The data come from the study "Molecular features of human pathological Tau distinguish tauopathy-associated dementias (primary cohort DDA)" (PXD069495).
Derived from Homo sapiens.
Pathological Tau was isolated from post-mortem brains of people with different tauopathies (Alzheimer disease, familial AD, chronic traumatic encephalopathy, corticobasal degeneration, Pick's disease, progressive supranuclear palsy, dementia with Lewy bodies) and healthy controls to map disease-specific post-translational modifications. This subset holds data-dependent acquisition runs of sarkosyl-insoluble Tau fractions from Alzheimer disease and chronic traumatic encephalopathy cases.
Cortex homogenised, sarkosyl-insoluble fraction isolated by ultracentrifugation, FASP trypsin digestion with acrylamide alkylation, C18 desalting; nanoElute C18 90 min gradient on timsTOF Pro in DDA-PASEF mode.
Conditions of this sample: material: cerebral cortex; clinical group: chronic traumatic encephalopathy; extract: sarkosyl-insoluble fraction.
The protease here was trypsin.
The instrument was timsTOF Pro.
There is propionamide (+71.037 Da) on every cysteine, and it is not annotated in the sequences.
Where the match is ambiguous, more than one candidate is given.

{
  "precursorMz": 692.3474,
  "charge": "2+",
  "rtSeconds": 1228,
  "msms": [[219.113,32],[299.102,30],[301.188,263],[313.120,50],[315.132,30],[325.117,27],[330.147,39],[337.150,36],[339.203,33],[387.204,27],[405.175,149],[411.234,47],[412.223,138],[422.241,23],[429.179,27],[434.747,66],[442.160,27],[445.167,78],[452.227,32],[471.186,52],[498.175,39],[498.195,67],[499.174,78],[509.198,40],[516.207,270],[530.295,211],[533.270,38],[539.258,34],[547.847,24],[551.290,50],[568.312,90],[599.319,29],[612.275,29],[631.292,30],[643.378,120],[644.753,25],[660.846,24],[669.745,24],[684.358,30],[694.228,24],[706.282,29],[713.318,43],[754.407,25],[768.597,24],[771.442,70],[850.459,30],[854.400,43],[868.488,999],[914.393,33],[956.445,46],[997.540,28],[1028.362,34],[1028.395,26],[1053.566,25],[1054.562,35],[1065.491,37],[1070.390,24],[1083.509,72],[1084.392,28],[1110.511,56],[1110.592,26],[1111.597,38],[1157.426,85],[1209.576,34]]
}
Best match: ADSGGQPQLTQPGK (near certain, 99%)
Modified residues: none | Formula: C57H94N18O22 | Monoisotopic mass: 1382.6790 Da | Precursor error: +0.9 ppm | Protein match: Protein NDRG2 (NDRG2, Q9UN36) | Precursor neutral mass: 1382.680 Da
Fragment ions:
mz,ion
301.188,y3
313.120,b4-H2O
339.203,internal PQL
411.234,y4-H2O
412.223,y4-NH3
434.747,y8^2+
498.195,b6-H2O
499.174,b6-NH3
516.207,b6
530.295,y5
568.312,internal PQLTQ
599.319,y12^2+
643.378,y6
754.407,y7-NH3
771.442,y7
854.400,b9
868.488,y8
1053.566,y10
1065.491,b11-H2O
1083.509,b11
1110.592,y11